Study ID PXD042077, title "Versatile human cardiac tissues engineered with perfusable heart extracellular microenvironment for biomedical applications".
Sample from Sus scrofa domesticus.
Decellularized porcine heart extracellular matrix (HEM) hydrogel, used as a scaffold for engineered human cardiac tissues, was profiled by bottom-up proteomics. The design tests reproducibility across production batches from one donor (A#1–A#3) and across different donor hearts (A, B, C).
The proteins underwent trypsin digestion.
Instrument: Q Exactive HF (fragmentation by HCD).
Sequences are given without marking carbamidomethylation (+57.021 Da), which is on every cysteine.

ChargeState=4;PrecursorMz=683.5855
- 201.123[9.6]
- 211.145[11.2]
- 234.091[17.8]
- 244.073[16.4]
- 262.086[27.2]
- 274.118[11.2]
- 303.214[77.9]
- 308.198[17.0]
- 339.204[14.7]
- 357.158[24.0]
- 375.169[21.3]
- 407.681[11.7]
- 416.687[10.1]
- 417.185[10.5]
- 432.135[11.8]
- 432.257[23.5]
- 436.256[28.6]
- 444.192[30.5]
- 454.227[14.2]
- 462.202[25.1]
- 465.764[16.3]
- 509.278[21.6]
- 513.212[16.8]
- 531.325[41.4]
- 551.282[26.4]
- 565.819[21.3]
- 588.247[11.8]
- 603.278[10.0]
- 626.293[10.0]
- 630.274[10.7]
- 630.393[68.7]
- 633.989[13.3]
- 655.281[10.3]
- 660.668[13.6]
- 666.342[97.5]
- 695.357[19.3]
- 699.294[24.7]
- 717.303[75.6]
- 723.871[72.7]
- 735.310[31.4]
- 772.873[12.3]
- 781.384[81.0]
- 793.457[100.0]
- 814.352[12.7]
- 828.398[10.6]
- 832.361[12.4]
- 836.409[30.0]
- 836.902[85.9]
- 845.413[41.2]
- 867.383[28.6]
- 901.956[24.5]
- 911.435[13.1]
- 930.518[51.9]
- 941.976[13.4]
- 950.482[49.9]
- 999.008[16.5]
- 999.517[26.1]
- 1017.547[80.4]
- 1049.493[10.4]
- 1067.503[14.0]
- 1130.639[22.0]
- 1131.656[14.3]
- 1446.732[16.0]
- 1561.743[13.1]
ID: CTLSWSPPLQDGGSDISHYVVEKR [99%]
Formula: C119H183N33O39S
Mass error: +2.1 ppm
Share of listed intensity explained: 86%
Bonds covered: 18 of 23
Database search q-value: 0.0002
Peak identities: 201.12 -> int(LS), 211.15 -> int(PL), 234.09 -> a(2), 244.07 -> b(2)-H2O, 262.09 -> b(2), 274.12 -> int(SW), 303.21 -> y(2), 308.20 -> int(PPL), 339.20 -> int(PLQ), 357.16 -> b(3)-H2O, 375.17 -> b(3), 432.26 -> y(3), 436.26 -> int(PPLQ), 444.19 -> b(4)-H2O, 454.23 -> int(PLQD), 462.20 -> b(4), 465.76 -> y(7)++, 509.28 -> y(8)++, 531.33 -> y(4), 551.28 -> int(PPLQD), 565.82 -> y(9)++, 630.27 -> b(5)-H2O, 630.39 -> y(5), 633.99 -> y(17)+++, 666.34 -> y(18)+++, 695.36 -> y(12)++, 717.30 -> b(6)-H2O, 723.87 -> y(13)++, 735.31 -> b(6), 772.87 -> y(14)-NH3++, 781.38 -> y(14)++, 793.46 -> y(6), 814.35 -> b(7)-H2O, 832.36 -> b(7), 836.41 -> y(15)-H2O++, 836.90 -> y(15)-NH3++, 845.41 -> y(15)++, 901.96 -> y(16)++, 930.52 -> y(7), 941.98 -> y(17)-NH3++, 950.48 -> y(17)++, 999.01 -> y(18)++, 999.52 -> y(18)++ 13C, 1017.55 -> y(8), 1130.64 -> y(9), 1446.73 -> y(13)